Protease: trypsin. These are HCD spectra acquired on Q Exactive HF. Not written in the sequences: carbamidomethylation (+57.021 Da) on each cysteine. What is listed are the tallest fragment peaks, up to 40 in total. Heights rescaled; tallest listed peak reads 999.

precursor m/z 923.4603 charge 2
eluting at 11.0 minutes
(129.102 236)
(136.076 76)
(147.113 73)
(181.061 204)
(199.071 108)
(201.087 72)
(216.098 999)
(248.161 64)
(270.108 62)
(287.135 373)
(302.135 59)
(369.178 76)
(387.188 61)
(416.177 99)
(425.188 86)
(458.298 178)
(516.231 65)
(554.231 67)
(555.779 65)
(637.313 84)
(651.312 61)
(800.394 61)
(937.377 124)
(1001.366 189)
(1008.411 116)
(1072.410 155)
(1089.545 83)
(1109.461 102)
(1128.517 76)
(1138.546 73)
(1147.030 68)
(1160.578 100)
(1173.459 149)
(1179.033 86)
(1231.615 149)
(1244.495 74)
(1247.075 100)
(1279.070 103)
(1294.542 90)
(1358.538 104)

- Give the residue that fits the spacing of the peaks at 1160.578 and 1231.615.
  Peak-to-peak difference 71.037; matches alanine (A), residue mass 71.037.

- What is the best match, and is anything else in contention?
  #1 (ac)-SKEEVAAADTSEQPITK (98%)

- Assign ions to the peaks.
  129.102 = y1-18, 147.113 = y1, 248.161 = y2, 369.178 = b3-18, 387.188 = b3, 458.298 = y4, 516.231 = b4, 1089.545 = y10, 1160.578 = y11, 1231.615 = y12